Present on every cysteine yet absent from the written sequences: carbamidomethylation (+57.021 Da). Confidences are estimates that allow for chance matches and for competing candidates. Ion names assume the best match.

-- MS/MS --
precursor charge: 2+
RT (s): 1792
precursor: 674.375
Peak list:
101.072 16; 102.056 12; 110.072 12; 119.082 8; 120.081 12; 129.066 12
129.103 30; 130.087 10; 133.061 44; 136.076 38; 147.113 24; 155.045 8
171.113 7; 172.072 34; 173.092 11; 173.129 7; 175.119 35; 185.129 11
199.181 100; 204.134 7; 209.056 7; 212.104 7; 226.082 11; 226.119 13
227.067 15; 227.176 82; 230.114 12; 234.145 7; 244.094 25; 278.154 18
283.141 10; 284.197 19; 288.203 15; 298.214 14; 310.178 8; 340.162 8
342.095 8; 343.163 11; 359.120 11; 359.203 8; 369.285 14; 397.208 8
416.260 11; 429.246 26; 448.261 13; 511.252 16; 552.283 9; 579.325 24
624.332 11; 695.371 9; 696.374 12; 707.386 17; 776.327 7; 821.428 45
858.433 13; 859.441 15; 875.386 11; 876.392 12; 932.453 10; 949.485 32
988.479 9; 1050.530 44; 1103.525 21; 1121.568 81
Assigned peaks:
175.119  y1
288.203  y2
416.260  y3
579.325  y4
707.386  y5
821.428  y6
949.485  y7
1050.530  y8
1121.568  y9
227.176  b2
298.214  b3
932.453  y7-17
552.283  y9-18^2
624.332  b6-17
199.181  a2
173.092  int AT
185.129  int LA
212.104  int TQ-18
230.114  int TQ
101.072  imm Q
136.076  imm Y
Best hit: ILATQNQYQLR
Estimated confidence: very high, 99%
Mods: none; Chemical formula: C59H98N18O18; Calculated monoisotopic mass: 1346.7306 Da; Order not fixed by the main ion series: none

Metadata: Digestion was done with trypsin. Tandem mass spectra were obtained by HCD.